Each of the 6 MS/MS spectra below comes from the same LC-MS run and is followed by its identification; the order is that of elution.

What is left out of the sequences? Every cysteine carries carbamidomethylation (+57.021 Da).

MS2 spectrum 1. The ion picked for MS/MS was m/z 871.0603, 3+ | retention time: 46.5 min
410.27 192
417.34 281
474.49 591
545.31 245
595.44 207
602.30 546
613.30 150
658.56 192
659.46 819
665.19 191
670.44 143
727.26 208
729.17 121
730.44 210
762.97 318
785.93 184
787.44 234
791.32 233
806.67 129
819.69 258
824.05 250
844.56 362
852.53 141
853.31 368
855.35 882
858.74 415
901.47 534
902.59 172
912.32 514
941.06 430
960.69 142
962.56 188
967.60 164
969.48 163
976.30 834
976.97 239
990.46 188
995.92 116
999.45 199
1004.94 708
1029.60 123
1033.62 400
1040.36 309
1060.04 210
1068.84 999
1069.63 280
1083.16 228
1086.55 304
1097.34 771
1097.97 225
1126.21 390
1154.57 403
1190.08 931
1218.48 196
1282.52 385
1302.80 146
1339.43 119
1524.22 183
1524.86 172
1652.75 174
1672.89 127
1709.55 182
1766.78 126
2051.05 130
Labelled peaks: 665.19 is y18++, 727.26 is b11, 912.32 is b14 +GAG, 969.48 is b15 +G, 1097.34 is b17 +AG, 613.30 is b19++ +AG, 1282.52 is b20 +G, 762.97 is b24++, 1652.75 is b25 +Q, 1709.55 is b26 +G, 855.35 is b13 or b26++, 1040.36 is b16 or b32++
Call: GAGGGGAGGGQGAGGAGAGGAGGGQGAGGAGGSGVGGR (0.90)
Theoretical neutral mass: 2610.1628 Da | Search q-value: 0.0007 | Precursor neutral mass: 2610.159 Da

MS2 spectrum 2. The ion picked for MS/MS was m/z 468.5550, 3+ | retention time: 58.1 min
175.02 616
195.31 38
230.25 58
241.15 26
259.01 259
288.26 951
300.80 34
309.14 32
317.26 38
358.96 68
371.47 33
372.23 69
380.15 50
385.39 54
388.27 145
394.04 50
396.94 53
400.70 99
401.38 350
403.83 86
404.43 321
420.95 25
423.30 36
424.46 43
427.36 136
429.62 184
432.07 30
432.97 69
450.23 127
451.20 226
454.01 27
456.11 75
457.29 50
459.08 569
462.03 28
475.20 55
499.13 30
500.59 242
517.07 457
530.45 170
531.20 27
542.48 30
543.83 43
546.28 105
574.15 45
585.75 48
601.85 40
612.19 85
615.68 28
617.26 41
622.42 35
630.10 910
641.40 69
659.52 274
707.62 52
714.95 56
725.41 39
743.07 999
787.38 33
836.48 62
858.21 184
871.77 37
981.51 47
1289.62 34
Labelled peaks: 175.02 is y1 +R, 546.28 is y6, 617.26 is y7 +A, 309.14 is y7++, 380.15 is y9++ +AA, 1289.62 is y15, 574.15 is b7, 787.38 is b10 +AAA, 858.21 is b11 +A, 429.62 is b11++, 403.83 is b5 or y4, 500.59 is y12++ or b13++
Call: GGDSSAVAAAAAADGGR (0.99)
Theoretical neutral mass: 1402.6437 Da | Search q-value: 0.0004 | From protein: Major ampullate spidroin 3B variant 3 (MaSp3B3, A0A8X6WIM3) | Taxon: Trichonephila clavipes | Precursor neutral mass: 1402.643 Da

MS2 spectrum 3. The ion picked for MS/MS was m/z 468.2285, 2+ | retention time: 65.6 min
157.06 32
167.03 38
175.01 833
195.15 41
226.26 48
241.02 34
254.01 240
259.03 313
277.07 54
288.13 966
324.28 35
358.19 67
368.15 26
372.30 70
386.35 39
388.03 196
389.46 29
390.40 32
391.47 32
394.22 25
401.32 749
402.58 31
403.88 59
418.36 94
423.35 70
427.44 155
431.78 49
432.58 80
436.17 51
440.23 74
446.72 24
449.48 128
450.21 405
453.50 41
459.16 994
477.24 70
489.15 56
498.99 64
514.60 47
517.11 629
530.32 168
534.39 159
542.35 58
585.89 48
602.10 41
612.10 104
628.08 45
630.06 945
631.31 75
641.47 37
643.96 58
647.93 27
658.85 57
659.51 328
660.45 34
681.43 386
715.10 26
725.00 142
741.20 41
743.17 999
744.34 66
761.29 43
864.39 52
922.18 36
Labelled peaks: 175.01 is y1 +R, 288.13 is y2 +I, 401.32 is y3 +L, 530.32 is y4 +E, 659.51 is y5 +E, 277.07 is b2 +EM[+15.9949], 761.29 is b6, 157.06 is y1-H2O, 641.47 is y5-H2O, 259.03 is b2-H2O, 388.03 is b3-H2O, 517.11 is b4-H2O, 459.16 is prec-H2O++, 660.45 is y5 13C
Call: EM[+15.9949]EELIR (0.99)
Theoretical neutral mass: 934.4430 Da | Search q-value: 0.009 | Precursor neutral mass: 934.442 Da

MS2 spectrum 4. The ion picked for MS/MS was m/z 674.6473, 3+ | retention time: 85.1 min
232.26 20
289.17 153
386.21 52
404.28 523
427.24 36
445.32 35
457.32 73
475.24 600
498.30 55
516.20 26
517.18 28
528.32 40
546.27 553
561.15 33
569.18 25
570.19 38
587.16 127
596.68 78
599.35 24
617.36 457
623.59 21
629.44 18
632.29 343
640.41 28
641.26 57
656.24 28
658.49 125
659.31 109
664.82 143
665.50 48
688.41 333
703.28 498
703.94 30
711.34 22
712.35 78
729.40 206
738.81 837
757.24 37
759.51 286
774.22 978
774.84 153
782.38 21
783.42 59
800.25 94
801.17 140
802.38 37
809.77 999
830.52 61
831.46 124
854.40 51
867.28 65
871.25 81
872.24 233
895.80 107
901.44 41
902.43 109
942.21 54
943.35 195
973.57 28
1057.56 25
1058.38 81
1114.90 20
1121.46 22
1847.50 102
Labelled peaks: 232.26 is y2 +GR, 289.17 is y3 +G, 404.28 is y4 +D, 475.24 is y5 +A, 546.27 is y6 +A, 617.36 is y7 +A, 688.41 is y8 +A, 830.52 is y10 +AA, 901.44 is y11 +A, 1121.46 is b13, 561.15 is b13++, 596.68 is b14++ +A, 632.29 is b15++ +A, 703.28 is b17++ +AA, 738.81 is b18++ +A, 774.22 is b19++ +A, 809.77 is b20++ +A, 867.28 is b21++ +D, 895.80 is b22++ +G, 386.21 is y4-H2O, 457.32 is y5-H2O, 528.32 is y6-H2O, 599.35 is y7-H2O, 1057.56 is y13-H2O, 801.17 is b20-H2O++, 759.51 is y18++ or y9
Call: GGYGGLGRGGDSSAAAAAAADGGR (0.90)
Theoretical neutral mass: 2020.9311 Da | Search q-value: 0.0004 | From protein: Major ampullate spidroin 3B variant 3 (MaSp3B3, A0A8X6WIM3) | Taxon: Trichonephila clavipes | Precursor neutral mass: 2020.920 Da

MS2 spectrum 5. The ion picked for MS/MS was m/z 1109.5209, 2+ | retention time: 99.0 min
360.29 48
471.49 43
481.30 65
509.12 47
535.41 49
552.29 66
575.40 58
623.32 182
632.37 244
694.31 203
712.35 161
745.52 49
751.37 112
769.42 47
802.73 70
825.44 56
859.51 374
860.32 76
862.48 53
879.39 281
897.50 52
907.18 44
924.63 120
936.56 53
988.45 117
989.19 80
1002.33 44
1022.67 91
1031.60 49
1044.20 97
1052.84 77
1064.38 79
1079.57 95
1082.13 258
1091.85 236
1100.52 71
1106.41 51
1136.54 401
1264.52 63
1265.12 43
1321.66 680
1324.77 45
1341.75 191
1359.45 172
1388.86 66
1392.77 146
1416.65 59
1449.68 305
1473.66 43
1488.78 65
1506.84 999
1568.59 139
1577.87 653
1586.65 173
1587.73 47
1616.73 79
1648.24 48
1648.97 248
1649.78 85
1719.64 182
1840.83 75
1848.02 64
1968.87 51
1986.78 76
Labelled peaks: 360.29 is y4, 575.40 is y6 +SQ, 632.37 is y7 +G, 745.52 is y8 +L, 859.51 is y10 +GG, 1022.67 is y11 +Y, 1079.57 is y12 +G, 1136.54 is y13 +G, 1264.52 is y14 +Q, 1321.66 is y15 +G, 1392.77 is y16 +A, 1449.68 is y17 +G, 1506.84 is y18 +G, 1577.87 is y19 +A, 1648.97 is y20 +A, 1719.64 is y21 +A, 1848.02 is y23 +GA, 924.63 is y23++, 988.45 is y25++ +GA, 1052.84 is y26++ +Q, 712.35 is b10, 769.42 is b11 +G, 897.50 is b13 +GA, 1359.45 is b18, 1416.65 is b19 +G, 1473.66 is b20 +G, 1586.65 is b21 +L, 1986.78 is b26, 1488.78 is y18-H2O, 481.30 is b7-H2O, 552.29 is b8-H2O, 623.32 is b9-H2O, 694.31 is b10-H2O, 751.37 is b11-H2O, 879.39 is b13-H2O, 936.56 is b14-H2O, 1064.38 is b15-H2O, 1341.75 is b18-H2O, 1568.59 is b21-H2O, 1840.83 is b24-H2O, 1968.87 is b26-H2O, 1100.52 is prec-H2O++, 860.32 is y10 13C, 1587.73 is b21 13C, 1649.78 is y20 13C
Call: GGQGAGAAAAGGAGQGGYGGLGSQGAGR (0.99)
Theoretical neutral mass: 2217.0271 Da | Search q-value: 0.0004 | From protein: Major ampullate spidroin 1A variant 3 (MaSp1A3, A0A8X7BJJ3) | Taxon: Trichonephila clavipes | Precursor neutral mass: 2217.027 Da

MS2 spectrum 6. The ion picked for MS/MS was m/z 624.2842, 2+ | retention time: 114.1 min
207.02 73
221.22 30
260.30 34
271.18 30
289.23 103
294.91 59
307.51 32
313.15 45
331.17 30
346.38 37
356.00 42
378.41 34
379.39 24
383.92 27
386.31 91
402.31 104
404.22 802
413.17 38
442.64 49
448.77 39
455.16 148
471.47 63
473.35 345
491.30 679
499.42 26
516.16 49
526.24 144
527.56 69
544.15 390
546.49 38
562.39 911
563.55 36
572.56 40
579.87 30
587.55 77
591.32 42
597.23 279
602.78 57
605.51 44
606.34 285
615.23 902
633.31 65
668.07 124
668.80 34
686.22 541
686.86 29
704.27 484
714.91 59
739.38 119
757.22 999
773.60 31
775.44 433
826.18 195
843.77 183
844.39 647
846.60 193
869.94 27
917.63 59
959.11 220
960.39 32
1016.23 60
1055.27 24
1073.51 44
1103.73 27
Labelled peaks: 289.23 is y3 +GGR, 404.22 is y4 +D, 491.30 is y5 +S, 562.39 is y6 +A, 633.31 is y7 +A, 704.27 is y8 +A, 775.44 is y9 +A, 846.60 is y10 +A, 917.63 is y11 +A, 1103.73 is y13 +DA, 260.30 is b3 +GSD, 331.17 is b4 +A, 402.31 is b5 +A, 473.35 is b6 +A, 544.15 is b7 +A, 686.22 is b9 +AA, 757.22 is b10 +A, 844.39 is b11 +S, 1073.51 is b14 +DGG, 271.18 is y3-H2O, 386.31 is y4-H2O, 313.15 is b4-H2O, 455.16 is b6-H2O, 526.24 is b7-H2O, 597.23 is b8-H2O, 739.38 is b10-H2O, 563.55 is y6 13C
Call: GSDAAAAAAASDGGR (0.99)
Theoretical neutral mass: 1246.5538 Da | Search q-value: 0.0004 | From protein: Major ampullate spidroin 3B variant 1 (MaSp3B1, A0A8X6WL15) | Taxon: Trichonephila clavipes | Precursor neutral mass: 1246.554 Da

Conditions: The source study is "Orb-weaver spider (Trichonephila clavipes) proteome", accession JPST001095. Material from Trichonephila clavipes was analysed. Recorded for this sample: material: dragline silk. Cleaved with trypsin. Acquisition was done on LTQ Orbitrap. MS2 resolution: low (0.5 m/z tolerance).